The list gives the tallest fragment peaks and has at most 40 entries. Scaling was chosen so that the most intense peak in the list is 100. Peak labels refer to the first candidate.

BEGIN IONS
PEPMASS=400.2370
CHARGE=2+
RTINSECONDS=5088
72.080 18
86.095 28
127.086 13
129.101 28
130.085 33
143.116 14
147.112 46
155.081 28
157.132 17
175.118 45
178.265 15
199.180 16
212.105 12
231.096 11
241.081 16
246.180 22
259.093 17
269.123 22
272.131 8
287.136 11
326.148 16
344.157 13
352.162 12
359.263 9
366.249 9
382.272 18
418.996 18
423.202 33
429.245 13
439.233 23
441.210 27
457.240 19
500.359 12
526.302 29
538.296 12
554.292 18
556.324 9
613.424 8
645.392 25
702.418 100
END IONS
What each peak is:
147.112 y1
246.180 y2
359.263 y3
645.392 y7
702.418 y8
155.081 b2
212.105 b3
269.123 b4
441.210 b6
554.292 b7
129.101 y1-18
130.085 y1-17
352.162 b5-18
423.202 b6-18
127.086 a2
287.136 int GGTA
72.080 immonium V
86.095 immonium L/I
Proposed peptides:
1. PGGGTALVK (0.99)
PTMs: none; Theoretical neutral mass: 798.4600 Da; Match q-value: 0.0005

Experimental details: Recorded for this sample: organism: Saccharomyces cerevisiae. Enzyme used for proteolysis: trypsin. The fragments were produced by HCD.